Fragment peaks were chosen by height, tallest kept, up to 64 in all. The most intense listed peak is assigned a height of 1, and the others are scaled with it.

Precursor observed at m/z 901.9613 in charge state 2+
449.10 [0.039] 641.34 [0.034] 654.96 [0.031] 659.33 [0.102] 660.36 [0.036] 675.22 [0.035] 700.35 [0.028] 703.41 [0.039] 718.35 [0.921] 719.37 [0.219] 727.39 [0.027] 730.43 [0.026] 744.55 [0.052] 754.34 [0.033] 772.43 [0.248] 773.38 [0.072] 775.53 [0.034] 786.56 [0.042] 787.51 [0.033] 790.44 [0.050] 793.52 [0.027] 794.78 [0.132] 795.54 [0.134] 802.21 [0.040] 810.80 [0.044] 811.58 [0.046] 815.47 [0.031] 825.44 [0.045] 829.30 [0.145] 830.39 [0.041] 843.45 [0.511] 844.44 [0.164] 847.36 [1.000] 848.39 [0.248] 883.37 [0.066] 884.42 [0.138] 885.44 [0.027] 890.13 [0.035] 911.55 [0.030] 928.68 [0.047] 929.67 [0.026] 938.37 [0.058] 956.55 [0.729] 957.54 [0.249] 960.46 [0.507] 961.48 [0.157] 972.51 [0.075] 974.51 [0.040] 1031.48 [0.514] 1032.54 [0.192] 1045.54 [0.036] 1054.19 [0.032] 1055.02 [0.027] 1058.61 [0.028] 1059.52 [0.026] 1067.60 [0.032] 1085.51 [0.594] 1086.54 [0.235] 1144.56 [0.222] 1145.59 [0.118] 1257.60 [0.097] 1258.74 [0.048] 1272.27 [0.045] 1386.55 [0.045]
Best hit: GPVYEILAIEPGDSSQK
Confidence: 99%
Runners-up: nothing close
Chemical formula: C80H127N19O28
Precursor error: -1.0 ppm
Neutral mass: 1801.908 Da
Order not shown by the fragments: G1-V3, Y4-E5, P11-D13, S14-K17
Explained peaks: 449.10 y(4), 641.34 b(6)-H2O, 659.33 b(6), 660.36 b(6) iso1, 700.35 y(7)-H2O, 718.35 y(7), 719.37 y(7) iso1, 754.34 b(7)-H2O, 772.43 b(7), 773.38 b(7) iso1, 775.53 y(14)^2, 815.47 a(8), 825.44 b(8)-H2O, 829.30 y(8)-H2O, 843.45 b(8), 844.44 b(8) iso1, 847.36 y(8), 848.39 y(8) iso1, 956.55 b(9), 957.54 b(9) iso1, 960.46 y(9), 961.48 y(9) iso1, 1031.48 y(10), 1032.54 y(10) iso1, 1067.60 b(10)-H2O, 1085.51 b(10), 1086.54 b(10) iso1, 1144.56 y(11), 1145.59 y(11) iso1, 1257.60 y(12), 1258.74 y(12) iso1

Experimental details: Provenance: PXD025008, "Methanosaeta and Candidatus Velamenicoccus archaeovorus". Digestion of the proteins employed trypsin. Tandem mass spectra were obtained on LTQ Orbitrap Velos by means of CID fragmentation. MS2 resolution: low (0.5 m/z tolerance).